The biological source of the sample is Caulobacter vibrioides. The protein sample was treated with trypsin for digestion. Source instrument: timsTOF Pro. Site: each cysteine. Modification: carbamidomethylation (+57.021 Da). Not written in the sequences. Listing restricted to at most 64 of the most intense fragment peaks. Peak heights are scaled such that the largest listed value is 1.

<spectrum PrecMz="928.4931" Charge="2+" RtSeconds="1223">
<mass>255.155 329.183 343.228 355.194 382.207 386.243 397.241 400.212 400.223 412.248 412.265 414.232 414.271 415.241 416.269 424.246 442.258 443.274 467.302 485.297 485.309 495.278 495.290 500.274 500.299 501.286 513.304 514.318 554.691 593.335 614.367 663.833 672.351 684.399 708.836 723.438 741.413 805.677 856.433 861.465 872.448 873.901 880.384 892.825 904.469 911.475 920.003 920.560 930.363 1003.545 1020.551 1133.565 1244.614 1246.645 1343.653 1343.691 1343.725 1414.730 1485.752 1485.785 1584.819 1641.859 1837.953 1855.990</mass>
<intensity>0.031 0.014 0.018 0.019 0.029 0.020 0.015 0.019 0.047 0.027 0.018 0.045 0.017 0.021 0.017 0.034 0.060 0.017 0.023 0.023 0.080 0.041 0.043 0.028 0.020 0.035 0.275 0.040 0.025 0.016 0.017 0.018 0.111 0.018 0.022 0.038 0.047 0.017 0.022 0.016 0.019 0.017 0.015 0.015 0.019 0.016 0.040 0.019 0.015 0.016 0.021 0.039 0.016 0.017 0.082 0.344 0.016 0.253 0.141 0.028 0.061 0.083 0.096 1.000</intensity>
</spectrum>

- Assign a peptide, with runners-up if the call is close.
  LTGVAAPINDYGAIQQPK
Confidence: secure

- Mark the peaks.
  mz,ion
1855.990,prec
1343.691,y12
513.304,b6
1414.730,y13
672.351,y12++
1641.859,y16
485.309,a6
1584.819,y15
442.258,b5
741.413,y7
495.290,b6-H2O
920.003,prec-NH3++
1133.565,y10
723.438,b8
500.274,y4
1485.785,y14
355.194,y3-NH3
684.399,y6
663.833,y12-NH3++
414.271,a5
1246.645,y11
329.183,internal TGVA

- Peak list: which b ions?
  b5, b6 and b8.